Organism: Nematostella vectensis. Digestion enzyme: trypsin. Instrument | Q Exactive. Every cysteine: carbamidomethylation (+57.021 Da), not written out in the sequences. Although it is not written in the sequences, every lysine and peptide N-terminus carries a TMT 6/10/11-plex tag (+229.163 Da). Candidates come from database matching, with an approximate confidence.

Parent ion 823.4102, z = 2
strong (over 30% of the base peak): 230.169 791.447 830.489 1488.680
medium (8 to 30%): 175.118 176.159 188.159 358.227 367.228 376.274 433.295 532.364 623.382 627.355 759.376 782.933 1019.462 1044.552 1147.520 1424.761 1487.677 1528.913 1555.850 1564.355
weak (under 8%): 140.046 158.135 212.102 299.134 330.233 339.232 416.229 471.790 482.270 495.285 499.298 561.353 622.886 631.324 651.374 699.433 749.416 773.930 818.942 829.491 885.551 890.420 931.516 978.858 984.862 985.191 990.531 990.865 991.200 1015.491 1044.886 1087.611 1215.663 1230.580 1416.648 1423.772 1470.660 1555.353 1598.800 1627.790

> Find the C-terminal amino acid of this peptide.
It is arginine (R).

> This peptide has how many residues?
Residue count: 13.

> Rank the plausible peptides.
GETNGAMEQPNLR (99%)

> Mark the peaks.
175.118 y1+
230.169 cleaved tag
416.229 b2+
482.270 y4-NH3+
499.298 y4+
627.355 y5+
631.324 b4+
759.376 b6+
890.420 b7+
1015.491 y9+
1019.462 b8+
1147.520 b9+
1230.580 y11+

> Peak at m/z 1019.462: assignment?
That peak, m/z 1019.462, is b8+: the first 8 residues (GETNGAME), charge 1+.

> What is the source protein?
Xaa-Pro dipeptidyl-peptidase C-terminal domain-containing protein (NEMVEDRAFT_v1g136834, A7SXL0), residues 300 to 312.

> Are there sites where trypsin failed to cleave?
There are none.

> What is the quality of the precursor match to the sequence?
Error in ppm: -2.1 (calculated m/z 823.4119).